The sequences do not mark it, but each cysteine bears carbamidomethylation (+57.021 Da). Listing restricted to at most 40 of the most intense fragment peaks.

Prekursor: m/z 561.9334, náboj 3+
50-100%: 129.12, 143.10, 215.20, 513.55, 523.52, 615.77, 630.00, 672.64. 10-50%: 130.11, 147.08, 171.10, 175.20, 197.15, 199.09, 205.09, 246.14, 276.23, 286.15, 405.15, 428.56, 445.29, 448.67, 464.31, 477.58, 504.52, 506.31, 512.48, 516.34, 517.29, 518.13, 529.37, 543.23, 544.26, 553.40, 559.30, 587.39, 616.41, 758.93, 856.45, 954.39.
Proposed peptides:
1. ELLS[+79.9663]NDESEAAGLKK	0.70
2. ELLSNDES[+79.9663]EAAGLKK	0.25
Protein's organism: Homo sapiens
Annotation for the first candidate: 129.12 -> y1-18 | 147.08 -> y1 | 215.20 -> a2 | 445.29 -> y4 | 516.34 -> y5 | 529.37 -> parent-98^3+ | 587.39 -> y6

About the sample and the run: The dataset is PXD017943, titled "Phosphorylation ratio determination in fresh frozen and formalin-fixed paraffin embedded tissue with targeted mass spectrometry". Biological source: Homo sapiens. The spectra were recorded on Orbitrap Fusion Lumos. Fragment masses are of low resolution, good to about 0.5 m/z.